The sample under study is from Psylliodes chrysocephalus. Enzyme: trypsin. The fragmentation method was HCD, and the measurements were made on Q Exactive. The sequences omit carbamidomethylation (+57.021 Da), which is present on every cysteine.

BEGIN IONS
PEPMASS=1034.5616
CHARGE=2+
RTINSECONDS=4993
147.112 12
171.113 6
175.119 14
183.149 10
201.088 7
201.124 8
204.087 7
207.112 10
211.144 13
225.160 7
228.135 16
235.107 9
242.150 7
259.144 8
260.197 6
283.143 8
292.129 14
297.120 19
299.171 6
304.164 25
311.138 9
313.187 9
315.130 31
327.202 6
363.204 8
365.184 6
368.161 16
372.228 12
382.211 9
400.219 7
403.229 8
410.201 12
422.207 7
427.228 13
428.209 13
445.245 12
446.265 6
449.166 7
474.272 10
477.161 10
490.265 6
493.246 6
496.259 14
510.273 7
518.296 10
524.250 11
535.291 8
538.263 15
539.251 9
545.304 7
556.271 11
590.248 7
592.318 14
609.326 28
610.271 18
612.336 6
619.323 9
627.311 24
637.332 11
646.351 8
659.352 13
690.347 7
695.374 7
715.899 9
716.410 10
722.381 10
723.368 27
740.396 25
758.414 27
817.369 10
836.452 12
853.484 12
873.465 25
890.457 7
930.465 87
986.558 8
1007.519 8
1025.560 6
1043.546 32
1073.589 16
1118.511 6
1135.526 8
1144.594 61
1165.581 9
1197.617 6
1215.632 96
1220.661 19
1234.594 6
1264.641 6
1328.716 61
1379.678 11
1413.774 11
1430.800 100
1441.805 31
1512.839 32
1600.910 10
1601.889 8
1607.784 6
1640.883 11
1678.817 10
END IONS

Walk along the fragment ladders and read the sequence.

The neutral mass calculated from the precursor m/z 1034.5616 and charge 2+ is 2067.109 Da.

In the y series, reading runs from the C-terminus and begins at water plus a proton (19.018):
y1 175.119: +156.101 = R
y2 304.164: +129.045 = E
y3 403.229: +99.065 = V
y4 474.272: +71.043 = A
y5 545.304: +71.032 = A
y6 659.352: +114.048 = N
y7 758.414: +99.062 = V
y9 930.465: +172.051 = a gap (could be D + G, in either order)
y10 1043.546: +113.081 = L/I
y11 1144.594: +101.048 = T
y12 1215.632: +71.038 = A
y13 1328.716: +113.084 = L/I
y14 1441.805: +113.089 = L/I
y15 1512.839: +71.034 = A
y16 1640.883: +128.044 = Q
Intact peptide (MH+) less the final y ion: 427.23 = a stretch that the mass alone does not identify

b series, N-terminal residue first, counted from a proton (1.007):
b2 201.088: +200.081 = a gap (could be A + E, in either order)
b3 315.130: +114.042 = N
b4 428.209: +113.079 = L/I
b5 556.271: +128.062 = Q
b6 627.311: +71.040 = A
b7 740.396: +113.085 = L/I
b8 853.484: +113.088 = L/I
b10 1025.560: +172.076 = a gap (could be A + T, in either order)

These singly charged ions give only part of the sequence: <gap 200.081>NLQALLATL<gap 172.051>VNAAVER. Read L as L or I.

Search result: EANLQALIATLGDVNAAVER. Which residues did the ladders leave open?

- EA: calculated 200.080, observed 200.081
- GD: calculated 172.048, observed 172.051
Calculated mass 2067.096 Da; observed 2067.109 Da.

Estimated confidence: 0.90
Annotation: 171.113 int LG, 175.119 y1, 201.088 b2, 228.135 int NL, 242.150 int LQ, 297.120 b3-H2O, 299.171 int ANL, 304.164 y2, 313.187 int LQA, 315.130 b3, 400.219 a4, 403.229 y3, 410.201 b4-H2O, 427.228 int ANLQ, 428.209 b4, 474.272 y4, 538.263 b5-H2O, 539.251 b5-NH3, 545.304 y5, 556.271 b5, 627.311 b6, 659.352 y6, 722.381 b7-H2O, 723.368 b7-NH3, 740.396 b7, 758.414 y7, 836.452 b8-NH3, 853.484 b8, 930.465 y9, 1025.560 b10, 1043.546 y10, 1144.594 y11, 1197.617 y12-H2O, 1215.632 y12, 1328.716 y13, 1441.805 y14, 1512.839 y15, 1640.883 y16